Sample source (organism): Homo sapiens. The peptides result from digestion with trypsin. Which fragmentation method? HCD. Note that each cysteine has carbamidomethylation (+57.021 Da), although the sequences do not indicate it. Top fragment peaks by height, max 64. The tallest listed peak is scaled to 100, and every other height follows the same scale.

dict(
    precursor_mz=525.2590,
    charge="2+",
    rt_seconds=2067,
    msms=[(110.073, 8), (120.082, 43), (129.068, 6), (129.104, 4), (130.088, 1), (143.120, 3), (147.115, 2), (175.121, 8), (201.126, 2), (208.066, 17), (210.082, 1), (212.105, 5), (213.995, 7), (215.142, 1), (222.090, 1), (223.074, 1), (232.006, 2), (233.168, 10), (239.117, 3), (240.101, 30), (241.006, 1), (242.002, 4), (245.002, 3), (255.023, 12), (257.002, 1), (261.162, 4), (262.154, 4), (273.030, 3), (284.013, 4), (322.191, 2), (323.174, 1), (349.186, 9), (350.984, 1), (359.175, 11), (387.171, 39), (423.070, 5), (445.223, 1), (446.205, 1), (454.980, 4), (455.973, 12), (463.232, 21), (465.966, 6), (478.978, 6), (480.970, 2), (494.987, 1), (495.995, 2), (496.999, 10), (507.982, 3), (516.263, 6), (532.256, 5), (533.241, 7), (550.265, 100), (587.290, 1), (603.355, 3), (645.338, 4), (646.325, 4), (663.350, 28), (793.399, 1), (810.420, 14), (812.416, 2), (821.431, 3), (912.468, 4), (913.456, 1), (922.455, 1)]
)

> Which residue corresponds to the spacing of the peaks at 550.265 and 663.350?
Taking the difference yields 113.085, in agreement with leucine or isoleucine (L/I), residue mass 113.084.

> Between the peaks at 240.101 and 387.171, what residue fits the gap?
The gap comes to 147.070. The residue that fits is phenylalanine (F), residue mass 147.068.

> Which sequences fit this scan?
(-17.03)-QQFLSNSSR (almost certain, 99%)

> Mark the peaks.
120.082 [immonium F] | 175.121 [y1] | 201.126 [int LS] | 212.105 [a2] | 222.090 [b2-H2O] | 223.074 [b2-NH3] | 233.168 [int FL-CO] | 240.101 [b2] | 261.162 [int FL] | 262.154 [y2] | 323.174 [y6-H2O^2] | 349.186 [y3] | 359.175 [a3] | 387.171 [b3] | 445.223 [y4-H2O] | 446.205 [y4-NH3] | 463.232 [y4] | 532.256 [y5-H2O] | 533.241 [y5-NH3] | 550.265 [y5] | 587.290 [b5] | 645.338 [y6-H2O] | 646.325 [y6-NH3] | 663.350 [y6] | 793.399 [y7-NH3] | 810.420 [y7]

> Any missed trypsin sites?
No.

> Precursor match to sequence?
The expected m/z is 525.2542, making the error +9.2 ppm.

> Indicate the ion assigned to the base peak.
Ion: y5. m/z: 550.265. Corresponds to the last 5 residues (SNSSR), charge 1+.

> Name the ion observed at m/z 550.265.
The signal at m/z 550.265 is annotated y5: the last 5 residues (SNSSR), charge 1+.